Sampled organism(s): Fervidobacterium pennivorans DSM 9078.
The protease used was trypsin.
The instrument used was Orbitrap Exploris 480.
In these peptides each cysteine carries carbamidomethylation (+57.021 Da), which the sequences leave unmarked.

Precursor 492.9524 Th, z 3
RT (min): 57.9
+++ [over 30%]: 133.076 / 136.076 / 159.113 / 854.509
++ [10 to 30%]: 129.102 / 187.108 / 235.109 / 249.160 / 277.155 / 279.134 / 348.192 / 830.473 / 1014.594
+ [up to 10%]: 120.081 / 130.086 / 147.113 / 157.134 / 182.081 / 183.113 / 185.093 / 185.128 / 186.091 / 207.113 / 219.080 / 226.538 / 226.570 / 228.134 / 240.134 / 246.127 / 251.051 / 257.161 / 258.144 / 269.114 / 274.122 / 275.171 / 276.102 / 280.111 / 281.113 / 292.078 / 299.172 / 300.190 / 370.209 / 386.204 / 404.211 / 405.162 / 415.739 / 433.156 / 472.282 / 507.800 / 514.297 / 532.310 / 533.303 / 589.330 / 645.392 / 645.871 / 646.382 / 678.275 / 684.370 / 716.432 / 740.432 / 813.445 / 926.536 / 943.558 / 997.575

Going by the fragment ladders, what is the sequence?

The precursor, m/z 492.9524 with charge state 3+, has neutral mass 1475.835 Da.

Reading from the C-terminal end, the y series starts at water plus a proton (19.018):
y1 147.113: +128.095 = K
y2 275.171: +128.058 = Q
y3 404.211: +129.040 = E
y4 532.310: +128.099 = K
y5 645.392: +113.082 = L/I
y6 716.432: +71.040 = A
y7 830.473: +114.041 = N
y8 943.558: +113.085 = L/I
y9 1014.594: +71.036 = A
Interval from the last y ion to the full peptide (MH+): 462.25 = a gap, not read here

The b ions, taken from the N-terminus, build up from a proton (1.007):
b2 187.108: +186.101 = possibly S + V (order not shown)
b3 300.190: +113.082 = L/I

From b 300.190, y 1014.594 and the neutral mass: 163.07 = Y

Putting the steps together: <gap 186.101>LYALNALKEQK. This is not a full sequence. I and L are not distinguished.

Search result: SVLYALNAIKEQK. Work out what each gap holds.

186.101 Da is SV, whose residues add up to 186.100.
The peptide's calculated mass is 1475.835 Da.

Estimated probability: 99%
Explained peaks:
a2	159.113
imm. Y	136.076
b2	187.108
internal LY-CO	249.160
y7	830.473
internal LY	277.155
y9	1014.594
internal LYA	348.192
y1-H2O	129.102
internal YA	235.109
y9++	507.800
y6	716.432
y8	943.558
y4	532.310
internal AL-CO	157.134
internal YA-CO	207.113
y5	645.392
internal ALN	299.172
y10++	589.330
y8++	472.282
y1	147.113
y2-NH3	258.144
y2	275.171
internal AL	185.128
y11++	645.871
y3-H2O	386.204
y7-NH3	813.445
y1-NH3	130.086
y3	404.211
y7++	415.739
internal ALNA	370.209
b3	300.190
y8-NH3	926.536
y9-NH3	997.575
y2-H2O	257.161
internal LN	228.134
y4-H2O	514.297